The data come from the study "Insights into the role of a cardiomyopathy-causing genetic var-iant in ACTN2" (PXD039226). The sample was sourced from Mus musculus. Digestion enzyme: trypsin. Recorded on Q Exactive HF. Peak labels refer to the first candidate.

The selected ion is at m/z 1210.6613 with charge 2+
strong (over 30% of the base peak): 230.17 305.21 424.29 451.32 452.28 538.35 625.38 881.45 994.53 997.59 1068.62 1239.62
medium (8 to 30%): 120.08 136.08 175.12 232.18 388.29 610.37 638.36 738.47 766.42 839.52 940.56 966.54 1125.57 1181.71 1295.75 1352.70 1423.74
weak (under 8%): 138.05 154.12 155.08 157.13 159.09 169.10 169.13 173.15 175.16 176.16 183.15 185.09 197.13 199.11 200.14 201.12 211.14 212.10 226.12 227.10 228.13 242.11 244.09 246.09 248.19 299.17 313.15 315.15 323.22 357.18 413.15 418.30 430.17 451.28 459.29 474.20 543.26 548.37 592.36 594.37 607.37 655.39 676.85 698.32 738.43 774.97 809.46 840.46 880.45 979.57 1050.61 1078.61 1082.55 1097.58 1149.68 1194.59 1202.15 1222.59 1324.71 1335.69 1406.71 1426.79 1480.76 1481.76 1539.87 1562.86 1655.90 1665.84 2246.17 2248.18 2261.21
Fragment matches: 451.32: y1 +K[TMTpro], 538.35: y2 +S, 625.38: y3 +S, 738.47: y4 +L, 839.52: y5 +T, 940.56: y6 +T, 997.59: y7 +G, 1068.62: y8 +A, 1181.71: y9 +I, 1295.75: y10 +N, 1426.79: y11 +M, 1539.87: y12 +L, 452.28: b1 +[TMTpro]-F, 638.36: b2 +W, 766.42: b3 +Q, 881.45: b4 +D, 994.53: b5 +L, 1125.57: b6 +M, 1239.62: b7 +N, 1352.70: b8 +I, 1423.74: b9 +A, 1480.76: b10 +G, 607.37: y3-H2O, 979.57: y7-H2O, 1050.61: y8-H2O, 1222.59: b7-NH3, 1406.71: b9-NH3, 1665.84: b12-NH3, 424.29: a1, 610.37: a2, 738.43: a3, 966.54: a5, 1097.58: a6, 1324.71: a8, 1202.15: prec-NH3++, 200.14: internal NI-CO, 201.12: internal LS, 228.13: internal NI, 244.09: internal QD, 246.09: internal MN, 299.17: internal NIA, 315.15: internal WQ, 357.18: internal QDL, 430.17: internal WQD, 474.20: internal DLMN, 543.26: internal WQDL, 120.08: Imm-F, 159.09: Imm-W, 305.21: whole tag, 1481.76: b10 isotope
Peptide: [TMTpro]-FWQDLMNIAGTTLSSK[TMTpro], confident
Chemical formula: C97[13C]14H176N22[15N]4O31S
Monoisotopic mass: 2419.3067 Da
Precursor error: +0.6 ppm
Source protein: T-complex protein 1 subunit beta (Cct2, P80314)
Position in protein: 155-170
Measured neutral mass: 2419.308 Da
Order not fixed by the main ion series: none